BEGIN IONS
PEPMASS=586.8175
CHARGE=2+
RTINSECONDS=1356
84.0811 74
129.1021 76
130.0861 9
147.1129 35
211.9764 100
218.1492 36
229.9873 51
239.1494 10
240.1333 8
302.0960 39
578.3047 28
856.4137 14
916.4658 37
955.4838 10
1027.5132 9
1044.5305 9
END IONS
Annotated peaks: y1 147.11, y2 218.15, y9 916.47, y10 1044.53, b8 856.41, b9 955.48, y1-H2O 129.10, y1-NH3 130.09, b2-H2O 239.15, b2-NH3 240.13, precursor-NH3++ 578.30, K-NH3 immonium 84.08
Possible identities: {"KQANVDEAVAK": "near certain"}
Mods: none; Chemical formula: C49H85N15O18; Calculated mass: 1171.6197 Da; Precursor mass error: +0.6 ppm; Matched intensity: 63%; Bond coverage: 5 of 10; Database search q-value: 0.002; Neutral mass: 1171.620 Da

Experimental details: Derived from Arabidopsis thaliana. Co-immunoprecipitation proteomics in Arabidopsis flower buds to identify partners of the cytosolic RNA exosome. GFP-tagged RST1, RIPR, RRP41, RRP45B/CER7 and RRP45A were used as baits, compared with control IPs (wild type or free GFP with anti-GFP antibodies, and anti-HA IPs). Experimental condition: strain: Col-0; material: flower buds. Digestion: trypsin. Which instrument? Q Exactive.